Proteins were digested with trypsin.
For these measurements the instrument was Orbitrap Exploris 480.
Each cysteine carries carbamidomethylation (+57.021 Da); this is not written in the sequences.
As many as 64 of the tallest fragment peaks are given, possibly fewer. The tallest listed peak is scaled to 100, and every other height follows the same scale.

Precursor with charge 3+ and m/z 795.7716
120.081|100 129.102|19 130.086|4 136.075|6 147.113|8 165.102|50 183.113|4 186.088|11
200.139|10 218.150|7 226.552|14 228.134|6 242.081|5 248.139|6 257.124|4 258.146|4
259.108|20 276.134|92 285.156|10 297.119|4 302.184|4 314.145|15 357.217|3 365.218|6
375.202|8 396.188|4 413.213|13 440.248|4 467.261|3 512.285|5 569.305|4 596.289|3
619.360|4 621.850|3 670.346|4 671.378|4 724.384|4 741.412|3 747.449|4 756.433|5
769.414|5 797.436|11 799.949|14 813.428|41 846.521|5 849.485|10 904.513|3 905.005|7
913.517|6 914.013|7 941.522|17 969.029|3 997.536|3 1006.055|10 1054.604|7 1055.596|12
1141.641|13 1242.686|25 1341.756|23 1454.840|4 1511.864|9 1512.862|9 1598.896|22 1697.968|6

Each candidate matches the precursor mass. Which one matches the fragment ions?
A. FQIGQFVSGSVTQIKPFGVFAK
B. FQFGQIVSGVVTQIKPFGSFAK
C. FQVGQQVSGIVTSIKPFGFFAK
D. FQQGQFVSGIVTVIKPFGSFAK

C.

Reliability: confident, 99%
Peak labels: 120.08 imm(F); 276.13 b2; 813.43 y7; 1242.69 y11; 1341.76 y12; 1598.90 y15; 259.11 b2-NH3; 129.10 y1-H2O; 941.52 y8; 314.15 int. GQQ; 799.95 y15(2+); 1141.64 y10; 413.21 int. QVGQ; 1055.60 y20(2+); 186.09 int. GQ; 285.16 y5(2+); 849.49 y16(2+); 1006.06 y19(2+); 200.14 y2-H2O; 1512.86 y14+i; 1511.86 y14; 147.11 y1; 375.20 b3; 218.15 y2; 914.01 y17(2+)+i; 905.01 y17-NH3(2+); 1054.60 y9; 365.22 y3; 228.13 int. QV; 1697.97 y16; 913.52 y17(2+); 248.14 a2; 512.29 y4; 756.43 y14(2+); 569.31 y5; 183.11 y3(2+); 257.12 int. QQ; 258.15 int. SGI; 1454.84 y13; 130.09 y1-NH3; 671.38 y12(2+); 904.51 y17-H2O(2+); 621.85 y11(2+); 969.03 y18-NH3(2+); 596.29 int. PFGFF; 997.54 y19-NH3(2+)